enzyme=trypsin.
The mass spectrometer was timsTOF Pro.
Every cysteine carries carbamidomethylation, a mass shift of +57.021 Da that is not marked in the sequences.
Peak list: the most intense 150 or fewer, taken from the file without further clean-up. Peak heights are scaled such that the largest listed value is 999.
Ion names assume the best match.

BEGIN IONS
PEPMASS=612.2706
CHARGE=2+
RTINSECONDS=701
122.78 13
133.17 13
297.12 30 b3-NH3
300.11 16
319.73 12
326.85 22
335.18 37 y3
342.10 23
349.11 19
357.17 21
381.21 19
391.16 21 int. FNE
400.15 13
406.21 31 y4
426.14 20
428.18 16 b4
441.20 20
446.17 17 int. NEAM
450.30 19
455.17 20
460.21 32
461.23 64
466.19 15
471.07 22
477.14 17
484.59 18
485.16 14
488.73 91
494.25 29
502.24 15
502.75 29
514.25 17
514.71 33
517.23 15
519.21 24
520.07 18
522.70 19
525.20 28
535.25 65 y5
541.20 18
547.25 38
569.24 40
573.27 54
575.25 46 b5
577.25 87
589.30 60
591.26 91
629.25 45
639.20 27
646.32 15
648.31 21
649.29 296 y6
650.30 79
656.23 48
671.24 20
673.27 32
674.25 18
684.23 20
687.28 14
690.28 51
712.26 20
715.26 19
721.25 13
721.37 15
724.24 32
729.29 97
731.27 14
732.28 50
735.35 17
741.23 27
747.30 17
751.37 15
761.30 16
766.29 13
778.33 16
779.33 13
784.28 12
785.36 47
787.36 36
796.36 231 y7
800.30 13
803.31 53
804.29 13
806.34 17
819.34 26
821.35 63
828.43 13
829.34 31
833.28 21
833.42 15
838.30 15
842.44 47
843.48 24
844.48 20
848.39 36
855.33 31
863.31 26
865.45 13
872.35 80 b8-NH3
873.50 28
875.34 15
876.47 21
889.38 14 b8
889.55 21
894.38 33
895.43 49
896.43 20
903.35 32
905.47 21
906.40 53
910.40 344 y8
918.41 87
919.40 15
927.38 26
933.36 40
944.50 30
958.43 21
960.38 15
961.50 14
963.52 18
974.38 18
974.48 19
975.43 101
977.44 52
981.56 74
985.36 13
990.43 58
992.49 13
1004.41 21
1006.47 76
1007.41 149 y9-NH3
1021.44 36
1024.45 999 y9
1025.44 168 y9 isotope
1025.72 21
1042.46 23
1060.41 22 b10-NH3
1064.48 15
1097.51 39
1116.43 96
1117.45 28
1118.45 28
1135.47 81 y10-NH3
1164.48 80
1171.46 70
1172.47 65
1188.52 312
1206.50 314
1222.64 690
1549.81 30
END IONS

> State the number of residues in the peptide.
Residues: 11.

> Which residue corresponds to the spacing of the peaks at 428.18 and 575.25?
Difference 147.07, in line with phenylalanine (F) (residue mass 147.07).

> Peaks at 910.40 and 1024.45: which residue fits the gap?
The observed gap, 114.05, agrees with the residue mass of asparagine (N), 114.04.

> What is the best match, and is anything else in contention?
AQNNFNEAMGK
How sure: very strong, 99%

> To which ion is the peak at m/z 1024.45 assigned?
The annotation at m/z 1024.45 is y9, which stands for the last 9 residues (NNFNEAMGK), charge 1+.